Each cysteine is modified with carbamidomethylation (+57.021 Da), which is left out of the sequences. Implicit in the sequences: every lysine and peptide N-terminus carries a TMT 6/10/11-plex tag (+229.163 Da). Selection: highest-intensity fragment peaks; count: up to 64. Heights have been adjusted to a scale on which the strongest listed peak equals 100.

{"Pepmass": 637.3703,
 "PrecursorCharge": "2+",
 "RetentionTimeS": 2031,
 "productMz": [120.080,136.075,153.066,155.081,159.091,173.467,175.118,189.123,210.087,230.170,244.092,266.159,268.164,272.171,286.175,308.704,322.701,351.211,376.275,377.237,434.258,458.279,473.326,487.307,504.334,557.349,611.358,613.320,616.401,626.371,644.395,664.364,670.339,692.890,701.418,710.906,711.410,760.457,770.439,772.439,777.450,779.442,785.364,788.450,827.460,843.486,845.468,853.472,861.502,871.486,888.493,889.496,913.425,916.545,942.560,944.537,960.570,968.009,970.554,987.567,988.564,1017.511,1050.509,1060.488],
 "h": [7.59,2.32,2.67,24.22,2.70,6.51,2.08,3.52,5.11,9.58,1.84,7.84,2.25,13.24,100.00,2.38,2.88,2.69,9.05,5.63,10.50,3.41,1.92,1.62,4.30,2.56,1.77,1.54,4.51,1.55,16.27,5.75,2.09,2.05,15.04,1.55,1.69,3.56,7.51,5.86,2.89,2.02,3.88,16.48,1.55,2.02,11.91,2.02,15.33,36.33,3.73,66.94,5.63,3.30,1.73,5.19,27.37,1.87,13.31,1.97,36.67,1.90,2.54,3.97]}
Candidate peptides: {"FGPIGSTVPGL": "high"}
Calculated monoisotopic mass: 1272.7281 Da; Precursor error: -1.6 ppm; Backbone bonds with an ion: 8 of 10; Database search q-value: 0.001; Protein: Glucanase (CTHT_0031000, G0S477); Location: 445-455; Protein's organism: Chaetomium thermophilum; Neutral mass: 1272.726 Da; Residues whose order the peaks leave open: P3-I4, G10-L11
Peaks accounted for: 120.080 (Imm-F) | 155.081 (GP internal) | 189.123 (y2) | 230.170 (whole tag) | 268.164 (y3-H2O) | 286.175 (y3) | 377.237 (b1) | 434.258 (b2) | 616.401 (a4) | 644.395 (b4) | 701.418 (b5) | 760.457 (a6) | 770.439 (b6-H2O) | 788.450 (b6) | 861.502 (a7) | 871.486 (b7-H2O) | 889.496 (b7) | 960.570 (a8) | 970.554 (b8-H2O) | 988.564 (b8)

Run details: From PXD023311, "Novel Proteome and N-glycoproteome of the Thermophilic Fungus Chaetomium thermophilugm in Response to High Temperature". Sample from Thermochaetoides thermophila. The sample: strain: CGMCC 3.17990; material: mycelium; medium: CCM medium; time: 3 days growth; temperature: 30, 50 and 55 °C mixed in one TMT set; fraction: 3. Digestion enzyme: trypsin. Fragmentation was carried out by HCD, with Q Exactive Plus as the instrument.